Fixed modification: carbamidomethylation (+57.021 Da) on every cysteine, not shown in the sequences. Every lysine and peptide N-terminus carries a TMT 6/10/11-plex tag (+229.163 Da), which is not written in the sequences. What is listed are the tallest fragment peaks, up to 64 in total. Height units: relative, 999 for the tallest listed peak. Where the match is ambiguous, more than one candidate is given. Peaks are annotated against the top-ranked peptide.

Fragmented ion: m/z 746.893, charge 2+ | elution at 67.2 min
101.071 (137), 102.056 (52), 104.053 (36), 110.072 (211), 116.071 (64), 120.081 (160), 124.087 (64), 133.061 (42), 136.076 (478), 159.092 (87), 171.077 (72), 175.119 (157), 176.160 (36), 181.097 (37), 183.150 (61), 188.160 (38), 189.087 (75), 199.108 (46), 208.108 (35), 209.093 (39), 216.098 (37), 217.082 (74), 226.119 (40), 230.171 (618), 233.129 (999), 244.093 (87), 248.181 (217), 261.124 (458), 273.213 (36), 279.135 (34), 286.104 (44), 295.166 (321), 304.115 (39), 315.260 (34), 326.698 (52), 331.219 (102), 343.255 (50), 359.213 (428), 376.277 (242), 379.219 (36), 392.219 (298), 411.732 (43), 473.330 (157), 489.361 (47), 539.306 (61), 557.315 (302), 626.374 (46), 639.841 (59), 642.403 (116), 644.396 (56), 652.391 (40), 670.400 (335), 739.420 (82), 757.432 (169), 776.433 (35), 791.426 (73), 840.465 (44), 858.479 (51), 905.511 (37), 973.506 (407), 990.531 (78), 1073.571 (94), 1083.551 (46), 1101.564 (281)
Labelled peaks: 295.17: y2; 392.22: y3; 359.21: b1; 557.32: b3; 670.40: b4; 757.43: b5; 858.48: b6; 973.51: b7; 1101.56: b8; 539.31: b3-H2O; 652.39: b4-H2O; 739.42: b5-H2O; 840.47: b6-H2O; 1083.55: b8-H2O; 331.22: a1; 642.40: a4; 1073.57: a8; 286.10: internal STD-H2O; 304.12: internal STD; 101.07: Imm-Q; 102.06: Imm-E; 136.08: Imm-Y; 230.17: cleaved tag
Top hit: EPTISTDQPYL
Assignment confidence: 99%
Monoisotopic mass: 1491.7660 Da
Bonds covered: 8 of 10
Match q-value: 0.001
Protein match: NADH dehydrogenase [ubiquinone] 1 alpha subcomplex subunit 7 (NDUFA7, A0A669C8Z9)
Position in protein: 98-108
Organism: Oreochromis niloticus
Observed mass: 1491.771 Da
Residues whose order the peaks leave open: P2-T3, Y10-L11

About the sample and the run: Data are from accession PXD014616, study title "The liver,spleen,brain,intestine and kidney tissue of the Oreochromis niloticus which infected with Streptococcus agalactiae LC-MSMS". Sample from Oreochromis niloticus niloticus. Sample conditions: fraction: 5. Proteins were digested with trypsin. Instrument and fragmentation method: Q Exactive, HCD.